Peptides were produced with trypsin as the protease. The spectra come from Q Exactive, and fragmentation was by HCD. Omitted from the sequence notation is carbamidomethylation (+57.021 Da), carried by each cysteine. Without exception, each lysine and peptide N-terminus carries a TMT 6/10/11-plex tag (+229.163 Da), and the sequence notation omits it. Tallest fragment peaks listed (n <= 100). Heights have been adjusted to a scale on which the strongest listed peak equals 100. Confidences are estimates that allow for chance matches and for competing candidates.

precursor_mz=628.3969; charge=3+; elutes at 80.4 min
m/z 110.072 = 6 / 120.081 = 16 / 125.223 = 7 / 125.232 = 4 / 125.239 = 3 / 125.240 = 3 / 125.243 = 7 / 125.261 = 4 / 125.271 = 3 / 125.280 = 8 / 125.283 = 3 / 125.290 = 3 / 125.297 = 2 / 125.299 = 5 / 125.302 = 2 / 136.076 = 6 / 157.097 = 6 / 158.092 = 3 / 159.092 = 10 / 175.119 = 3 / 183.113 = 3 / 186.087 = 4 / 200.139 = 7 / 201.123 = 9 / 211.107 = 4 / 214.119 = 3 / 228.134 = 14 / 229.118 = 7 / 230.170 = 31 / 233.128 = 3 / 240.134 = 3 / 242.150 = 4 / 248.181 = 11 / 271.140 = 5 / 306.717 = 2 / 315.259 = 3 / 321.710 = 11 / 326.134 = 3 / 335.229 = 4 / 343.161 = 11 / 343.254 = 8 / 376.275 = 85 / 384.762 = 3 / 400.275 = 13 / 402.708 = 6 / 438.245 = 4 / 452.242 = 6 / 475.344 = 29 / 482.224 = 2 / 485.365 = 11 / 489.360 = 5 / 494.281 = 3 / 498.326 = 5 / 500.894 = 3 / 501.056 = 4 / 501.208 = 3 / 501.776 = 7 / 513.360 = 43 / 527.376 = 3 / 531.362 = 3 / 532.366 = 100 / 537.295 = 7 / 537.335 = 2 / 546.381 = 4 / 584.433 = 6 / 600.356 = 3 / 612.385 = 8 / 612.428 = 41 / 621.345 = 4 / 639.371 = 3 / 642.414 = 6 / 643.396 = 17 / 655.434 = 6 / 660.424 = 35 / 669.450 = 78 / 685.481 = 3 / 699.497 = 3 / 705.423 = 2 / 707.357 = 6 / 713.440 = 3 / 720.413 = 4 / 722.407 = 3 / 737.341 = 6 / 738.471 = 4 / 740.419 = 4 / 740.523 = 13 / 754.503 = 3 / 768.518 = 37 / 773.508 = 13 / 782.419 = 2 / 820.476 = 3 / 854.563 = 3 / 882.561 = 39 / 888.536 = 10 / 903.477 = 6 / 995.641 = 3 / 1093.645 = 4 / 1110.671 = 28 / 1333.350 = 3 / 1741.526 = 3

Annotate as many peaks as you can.
ion	m/z
internal VG	157.097
internal QG-28	158.092
internal QG	186.087
internal NL-28	200.139
internal LD-28	201.123
internal VN	214.119
internal NL	228.134
internal LD	229.118
intact tag	230.170
internal LQ	242.150
internal GVN	271.140
a1	315.259
internal NLD	343.161
b1	343.254
y1	376.275
b2	400.275
y2	475.344
a3	485.365
b3	513.360
y3	532.366
a4	584.433
b4	612.428
y4-18	642.414
y4-17	643.396
y4	660.424
b5	669.450
a6	740.523
b6	768.518
y5	773.508
a7	854.563
b7	882.561
y6	888.536
b8	995.641
b9-17	1093.645
b9	1110.671

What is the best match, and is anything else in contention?
LGLVGVNLDLQGVK, probability 99%

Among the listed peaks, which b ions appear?
b1, b2, b3, b4, b5, b6, b7, b8 and b9.

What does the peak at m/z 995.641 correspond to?
The ion at m/z 995.641 is b8, corresponding to the first 8 residues (LGLVGVNL), charge 1+.